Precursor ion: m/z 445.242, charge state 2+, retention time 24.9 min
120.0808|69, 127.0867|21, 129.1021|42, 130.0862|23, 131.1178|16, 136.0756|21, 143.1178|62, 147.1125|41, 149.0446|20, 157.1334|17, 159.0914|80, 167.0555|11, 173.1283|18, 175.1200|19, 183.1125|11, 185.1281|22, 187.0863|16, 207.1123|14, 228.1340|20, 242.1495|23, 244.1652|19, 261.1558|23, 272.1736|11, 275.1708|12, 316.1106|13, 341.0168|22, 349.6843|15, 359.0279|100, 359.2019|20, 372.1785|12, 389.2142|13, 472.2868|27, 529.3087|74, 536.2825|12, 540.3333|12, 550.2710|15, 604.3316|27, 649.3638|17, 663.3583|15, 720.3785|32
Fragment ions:
147.11,y1+
275.17,y3+
604.33,y6+
129.10,y1-H2O+
130.09,y1-NH3+
159.09,immonium W
Likeliest peptide: VWDLTAGK
ID confidence: probable
Not ruled out: -
Calculated mass: 888.4705 Da; Explained intensity: 21%; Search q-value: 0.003

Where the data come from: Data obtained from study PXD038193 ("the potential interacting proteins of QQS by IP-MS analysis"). Sample organism: Arabidopsis thaliana. Sample details: material: anthers; time: flower stage 12-15; genotype: wild type; extract: anti-FLAG immunoprecipitation. Protein digestion was performed with trypsin. Setup: LTQ, HCD.